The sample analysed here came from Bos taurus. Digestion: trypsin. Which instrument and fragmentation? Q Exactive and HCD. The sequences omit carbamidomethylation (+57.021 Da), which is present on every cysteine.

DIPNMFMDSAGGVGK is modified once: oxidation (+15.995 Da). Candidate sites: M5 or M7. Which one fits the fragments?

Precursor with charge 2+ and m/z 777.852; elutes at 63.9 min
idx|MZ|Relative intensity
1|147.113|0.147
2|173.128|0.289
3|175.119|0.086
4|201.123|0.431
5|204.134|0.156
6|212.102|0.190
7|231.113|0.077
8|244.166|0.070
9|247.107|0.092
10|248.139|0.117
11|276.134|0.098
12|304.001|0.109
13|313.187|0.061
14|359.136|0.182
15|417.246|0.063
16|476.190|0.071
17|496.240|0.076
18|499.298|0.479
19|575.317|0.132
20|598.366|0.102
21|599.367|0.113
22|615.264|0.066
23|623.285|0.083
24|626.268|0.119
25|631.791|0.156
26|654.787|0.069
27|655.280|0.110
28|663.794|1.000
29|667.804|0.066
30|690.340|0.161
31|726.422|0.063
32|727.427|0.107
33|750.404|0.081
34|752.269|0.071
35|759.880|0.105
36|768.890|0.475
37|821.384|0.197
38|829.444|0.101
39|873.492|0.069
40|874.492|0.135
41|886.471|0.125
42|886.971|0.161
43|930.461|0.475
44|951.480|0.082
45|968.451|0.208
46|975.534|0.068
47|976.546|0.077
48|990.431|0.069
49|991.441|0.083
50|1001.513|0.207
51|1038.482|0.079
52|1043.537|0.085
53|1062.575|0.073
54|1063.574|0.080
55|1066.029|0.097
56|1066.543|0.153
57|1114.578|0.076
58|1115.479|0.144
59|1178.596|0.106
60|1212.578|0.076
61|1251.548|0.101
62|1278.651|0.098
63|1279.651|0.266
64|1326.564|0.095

The assignment to M5 agrees with y9 at 821.384 and y10 at 968.451, while the assignment to M7 does not. The modification is located at M5, i.e. DIPNM[Oxidation]FMDSAGGVGK.

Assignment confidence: 99%
Ion assignments: 147.113 (y1), 204.134 (y2), 417.246 (y5), 575.317 (y7), 690.340 (y8), 821.384 (y9), 968.451 (y10), 1115.479 (y11), 615.264 (y12^2+), 1326.564 (y13), 663.794 (y13^2+), 631.791 (y13-CH4SO^2+), 654.787 (y13-H2O^2+), 655.280 (y13-NH3^2+), 201.123 (a2), 359.136 (int PNM[Oxidation])